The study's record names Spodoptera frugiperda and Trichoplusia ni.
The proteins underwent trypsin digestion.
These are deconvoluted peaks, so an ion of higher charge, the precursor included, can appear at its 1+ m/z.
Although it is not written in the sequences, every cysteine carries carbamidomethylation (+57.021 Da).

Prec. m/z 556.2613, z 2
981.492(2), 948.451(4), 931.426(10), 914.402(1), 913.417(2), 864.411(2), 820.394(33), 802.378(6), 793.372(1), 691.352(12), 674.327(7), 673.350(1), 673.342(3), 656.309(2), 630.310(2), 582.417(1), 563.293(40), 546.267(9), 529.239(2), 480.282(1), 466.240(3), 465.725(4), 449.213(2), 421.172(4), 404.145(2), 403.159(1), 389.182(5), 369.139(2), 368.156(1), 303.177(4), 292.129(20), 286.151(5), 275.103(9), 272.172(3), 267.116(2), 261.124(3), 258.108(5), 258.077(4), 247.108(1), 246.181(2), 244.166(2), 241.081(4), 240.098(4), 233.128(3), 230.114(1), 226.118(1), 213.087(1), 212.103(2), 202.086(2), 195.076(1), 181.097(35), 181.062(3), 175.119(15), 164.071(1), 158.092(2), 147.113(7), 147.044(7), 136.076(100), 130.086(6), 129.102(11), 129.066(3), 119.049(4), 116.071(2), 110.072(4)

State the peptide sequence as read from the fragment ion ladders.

Neutral precursor mass: 1110.508 Da, from m/z 556.2613 at charge 2+.

From a start of water plus a proton (19.018), the y ions read from the C-terminal end:
y1 175.119: +156.101 = R
y2 303.177: +128.058 = Q
y3 466.240: +163.063 = Y
y4 563.293: +97.053 = P
y5 691.352: +128.059 = Q
y6 820.394: +129.042 = E
y7 948.451: +128.057 = Q
The whole peptide (MH+) lies 163.06 above the last y ion, matching Y

b series, read from the N-terminus, starting from a proton (1.007):
b2 292.129: +291.122 = a gap that fits Q + Y (order open)
b3 421.172: +129.043 = E

The sequence assigned to this spectrum is YQEQPYQR, and its computed mass is 1110.509 Da.

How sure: almost certain, 99%
Fragment annotation: y1 175.119, y2 303.177, y3 466.240, y4 563.293, y5 691.352, y6 820.394, y7 948.451, b2 292.129, b3 421.172, y1-NH3 158.092, y2-NH3 286.151, y3-NH3 449.213, y4-NH3 546.267, y5-NH3 674.327, y6-H2O 802.378, y7-NH3 931.426, y7-H2O^2+ 465.725, b2-NH3 275.103, b3-H2O 403.159, b3-NH3 404.145, int QP 226.118, int QE-CO 230.114, int PY-CO 233.128, int QE-H2O 240.098, int QE 258.108, int PY 261.124, int QPY 389.182, immonium Y 136.076